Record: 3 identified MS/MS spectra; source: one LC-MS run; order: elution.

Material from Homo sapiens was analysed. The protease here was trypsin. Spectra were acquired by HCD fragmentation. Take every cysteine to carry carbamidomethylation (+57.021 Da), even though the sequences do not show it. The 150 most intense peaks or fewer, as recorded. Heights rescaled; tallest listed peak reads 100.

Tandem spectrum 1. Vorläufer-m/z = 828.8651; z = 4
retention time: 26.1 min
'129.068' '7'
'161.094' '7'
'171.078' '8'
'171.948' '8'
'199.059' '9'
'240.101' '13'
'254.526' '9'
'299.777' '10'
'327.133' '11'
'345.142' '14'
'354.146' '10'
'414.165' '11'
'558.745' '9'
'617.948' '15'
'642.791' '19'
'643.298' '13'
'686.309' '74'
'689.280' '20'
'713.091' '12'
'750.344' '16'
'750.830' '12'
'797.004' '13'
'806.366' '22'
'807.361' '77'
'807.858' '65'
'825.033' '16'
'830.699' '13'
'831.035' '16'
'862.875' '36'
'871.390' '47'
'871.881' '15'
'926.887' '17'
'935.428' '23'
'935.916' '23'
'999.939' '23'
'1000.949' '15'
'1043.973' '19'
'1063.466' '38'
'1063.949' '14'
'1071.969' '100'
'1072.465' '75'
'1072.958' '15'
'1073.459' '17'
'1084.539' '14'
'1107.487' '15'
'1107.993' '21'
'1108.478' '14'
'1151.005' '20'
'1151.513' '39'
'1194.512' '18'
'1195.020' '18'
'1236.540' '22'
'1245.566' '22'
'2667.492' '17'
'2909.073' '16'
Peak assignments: 642.791 = y13^2+, 686.309 = y14^2+ +S, 750.344 = y15^2+ +Q, 807.361 = y16^2+ +N, 871.390 = y17^2+ +Q, 935.428 = y18^2+ +Q, 999.939 = y19^2+ +E, 1071.969 = y21^2+ +GS, 1107.487 = y22^2+ +A, 1151.005 = y23^2+ +S, 1194.512 = y24^2+ +S, 862.875 = y17-NH3^2+, 1063.466 = y21-NH3^2+, 1236.540 = y25-NH3^2+, 345.142 = b4-H2O, 806.366 = b9-H2O, 129.068 = internal-AG, 643.298 = y13^2+ M+1, 807.858 = y16^2+ M+1, 1072.465 = y21^2+ M+1, 1072.958 = y21^2+ M+2, 1073.459 = y21^2+ M+3, 1107.993 = y22^2+ M+1, 1151.513 = y23^2+ M+1, 1195.020 = y24^2+ M+1
Best candidate: SSSTSSSTVTSSAGSEQQNQSSSGSESTDKGSSR (confidence 90%)
Source protein: RING1 and YY1-binding protein (RYBP, Q8N488) | Taxon: Homo sapiens | Observed mass: 3311.431 Da

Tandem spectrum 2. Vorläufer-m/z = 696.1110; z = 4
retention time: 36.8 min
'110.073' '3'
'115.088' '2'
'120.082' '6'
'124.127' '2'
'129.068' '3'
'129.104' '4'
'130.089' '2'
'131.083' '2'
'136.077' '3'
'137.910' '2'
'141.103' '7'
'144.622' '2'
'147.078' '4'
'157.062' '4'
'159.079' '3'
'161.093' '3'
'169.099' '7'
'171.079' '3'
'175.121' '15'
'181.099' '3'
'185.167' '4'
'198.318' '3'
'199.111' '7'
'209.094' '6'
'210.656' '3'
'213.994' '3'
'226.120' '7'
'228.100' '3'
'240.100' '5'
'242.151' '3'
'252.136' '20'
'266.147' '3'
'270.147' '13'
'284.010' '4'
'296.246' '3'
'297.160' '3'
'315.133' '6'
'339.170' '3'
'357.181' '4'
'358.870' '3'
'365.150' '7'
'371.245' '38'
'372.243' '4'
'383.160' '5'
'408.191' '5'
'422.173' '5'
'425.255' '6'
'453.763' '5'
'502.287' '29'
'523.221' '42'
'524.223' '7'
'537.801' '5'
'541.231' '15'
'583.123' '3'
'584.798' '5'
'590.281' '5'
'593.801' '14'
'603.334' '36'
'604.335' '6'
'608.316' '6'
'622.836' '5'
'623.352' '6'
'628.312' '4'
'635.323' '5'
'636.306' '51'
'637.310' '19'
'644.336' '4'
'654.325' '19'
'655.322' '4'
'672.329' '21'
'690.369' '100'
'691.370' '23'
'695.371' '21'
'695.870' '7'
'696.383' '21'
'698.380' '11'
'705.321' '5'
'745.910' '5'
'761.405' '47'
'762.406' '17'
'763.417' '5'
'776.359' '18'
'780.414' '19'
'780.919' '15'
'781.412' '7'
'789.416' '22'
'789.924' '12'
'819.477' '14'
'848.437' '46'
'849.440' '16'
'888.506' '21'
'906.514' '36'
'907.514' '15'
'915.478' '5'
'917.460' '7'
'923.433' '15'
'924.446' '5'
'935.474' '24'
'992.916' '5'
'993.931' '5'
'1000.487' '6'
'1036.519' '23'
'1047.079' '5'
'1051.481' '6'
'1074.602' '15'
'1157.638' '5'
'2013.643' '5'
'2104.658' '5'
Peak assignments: 175.121 = y1 +R, 371.245 = y3 +PV, 502.287 = y4 +M, 603.334 = y5 +T, 690.369 = y6 +S, 761.405 = y7 +A, 848.437 = y8 +S, 935.474 = y9 +S, 1036.519 = y10 +T, 672.329 = b7, 745.910 = b15^2+, 789.416 = b16^2+ +S, 917.460 = y9-H2O, 593.801 = y12-H2O^2+, 209.094 = b2-H2O, 383.160 = b4-H2O, 541.231 = b6-H2O, 654.325 = b7-H2O, 780.414 = b16-H2O^2+, 915.478 = b19-NH3^2+, 199.111 = a2, 644.336 = a7, 131.083 = internal-GT-CO, 141.103 = internal-PA-CO, 159.079 = internal-GT, 169.099 = internal-PA, 226.120 = internal-PQ, 252.136 = internal-PAT-H2O, 270.147 = internal-PAT, 297.160 = internal-PQA, 357.181 = internal-SPAT, 425.255 = internal-PQAK, 604.335 = y5 M+1, 691.370 = y6 M+1, 762.406 = y7 M+1, 780.919 = b16-H2O^2+ M+1, 789.924 = b16^2+ M+1, 849.440 = y8 M+1
Best candidate: EPSSGTIPQAKPTPVSPATSSASTMPVR (confidence 90%)
Source protein: Tumor necrosis factor receptor superfamily member 8 (TNFRSF8, P28908) | Taxon: Homo sapiens | Observed mass: 2780.415 Da

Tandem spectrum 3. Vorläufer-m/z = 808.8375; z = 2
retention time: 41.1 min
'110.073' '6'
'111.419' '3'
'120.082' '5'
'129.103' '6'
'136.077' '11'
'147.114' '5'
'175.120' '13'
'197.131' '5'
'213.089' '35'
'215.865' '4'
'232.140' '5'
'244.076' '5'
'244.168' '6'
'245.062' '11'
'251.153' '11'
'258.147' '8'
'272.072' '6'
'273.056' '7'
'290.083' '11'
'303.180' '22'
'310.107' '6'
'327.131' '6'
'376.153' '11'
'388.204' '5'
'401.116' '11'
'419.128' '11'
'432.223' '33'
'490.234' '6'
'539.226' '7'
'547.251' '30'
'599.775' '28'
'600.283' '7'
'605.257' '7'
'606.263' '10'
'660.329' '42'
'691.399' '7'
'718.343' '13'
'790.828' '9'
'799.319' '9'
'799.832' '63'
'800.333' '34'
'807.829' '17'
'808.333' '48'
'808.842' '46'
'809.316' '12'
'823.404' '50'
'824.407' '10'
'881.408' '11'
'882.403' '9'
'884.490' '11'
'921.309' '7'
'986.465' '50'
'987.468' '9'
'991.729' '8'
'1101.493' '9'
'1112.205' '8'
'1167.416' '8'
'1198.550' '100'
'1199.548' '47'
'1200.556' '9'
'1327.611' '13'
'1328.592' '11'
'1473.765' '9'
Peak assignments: 175.120 = y1 +R, 232.140 = y2 +G, 303.180 = y3 +A, 432.223 = y4 +E, 547.251 = y5 +D, 660.329 = y6 +L, 823.404 = y7 +Y, 986.465 = y8 +Y, 1101.493 = y9 +D, 1198.550 = y10 +P, 599.775 = y10^2+, 290.083 = b2 +Q(deam)C, 419.128 = b3 +E, 272.072 = b2-H2O, 273.056 = b2-NH3, 401.116 = b3-H2O, 799.832 = precursor-H2O^2+, 808.842 = precursor^2+, 213.089 = internal-PD, 376.153 = internal-PDY, 136.077 = imm Y, 800.333 = precursor-H2O^2+ M+1, 824.407 = y7 M+1, 987.468 = y8 M+1, 1199.548 = y10 M+1, 1200.556 = y10 M+2
Best candidate: Q(deam)CEPDYYLDEAGR (confidence 99%)
Source protein: Tumor necrosis factor receptor superfamily member 8 (TNFRSF8, P28908) | Taxon: Homo sapiens | Observed mass: 1615.660 Da